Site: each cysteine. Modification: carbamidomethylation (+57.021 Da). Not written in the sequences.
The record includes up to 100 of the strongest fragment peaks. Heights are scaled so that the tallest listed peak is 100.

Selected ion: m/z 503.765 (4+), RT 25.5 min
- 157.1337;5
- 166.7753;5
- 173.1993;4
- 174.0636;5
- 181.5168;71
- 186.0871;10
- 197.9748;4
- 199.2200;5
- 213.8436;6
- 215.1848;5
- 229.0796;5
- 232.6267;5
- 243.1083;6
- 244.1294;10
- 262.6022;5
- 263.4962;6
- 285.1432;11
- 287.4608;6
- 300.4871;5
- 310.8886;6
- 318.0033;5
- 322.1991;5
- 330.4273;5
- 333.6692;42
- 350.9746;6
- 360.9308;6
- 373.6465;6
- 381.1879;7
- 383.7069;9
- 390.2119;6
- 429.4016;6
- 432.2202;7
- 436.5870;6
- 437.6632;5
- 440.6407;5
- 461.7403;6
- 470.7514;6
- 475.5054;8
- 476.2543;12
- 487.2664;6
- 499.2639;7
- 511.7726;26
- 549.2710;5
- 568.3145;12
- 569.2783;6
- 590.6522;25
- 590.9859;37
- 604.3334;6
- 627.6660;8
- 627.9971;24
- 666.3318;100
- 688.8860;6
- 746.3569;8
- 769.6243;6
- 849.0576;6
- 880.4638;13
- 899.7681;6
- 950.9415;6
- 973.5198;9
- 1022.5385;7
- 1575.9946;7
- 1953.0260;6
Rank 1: GGQGQAHGLALAATLPHQER - very strong, 99%
Modified residues: none
Theoretical neutral mass: 2011.0348 Da
Matched intensity: 50%
Bonds covered: 10 of 19
From protein: Protein kinase domain-containing protein (CHLRE_01g046052v5, A0A2K3E7Q9)
Location: 68-87
Observed mass: 2011.031 Da
Order not fixed by the main ion series: G1-Q3, G4-H7, G8-A10, Q18-R20
Peak annotations: internal-GQ = 186.0871, b3+ = 243.1083, internal-AAT = 244.1294, y4++ = 285.1432, y5++ = 333.6692, y6++ = 390.2119, y3+ = 432.2202, y8++ = 476.2543, precursor-H2O++++ = 499.2639, y9++ = 511.7726, y10++ = 568.3145, y4+ = 569.2783, y17+++ = 590.6522, y17+++ 13C = 590.9859, y5+ = 666.3318, y13++ = 688.8860, y7+ = 880.4638, y9+ = 1022.5385

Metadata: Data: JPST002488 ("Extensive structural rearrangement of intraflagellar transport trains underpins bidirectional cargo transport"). Taxon: Chlamydomonas reinhardtii. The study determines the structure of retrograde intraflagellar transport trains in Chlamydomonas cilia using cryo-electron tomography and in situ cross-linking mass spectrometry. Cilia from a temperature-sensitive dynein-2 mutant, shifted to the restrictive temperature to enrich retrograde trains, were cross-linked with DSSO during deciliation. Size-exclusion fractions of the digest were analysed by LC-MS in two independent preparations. Conditions of this sample: strain: CC-4422 (dhc1b-3, mt+); genotype: dhc1b-3 temperature-sensitive dynein-2 heavy chain mutant; material: cilia; treatment: 34 °C for 10 hours, in situ DSSO cross-linking; medium: Tris-acetate-phosphate (TAP); extract: DSSO cross-linked peptides, size exclusion chromatography fraction; fraction: SEC C4. Proteolysis was carried out with trypsin. Acquisition instrument: Orbitrap Eclipse.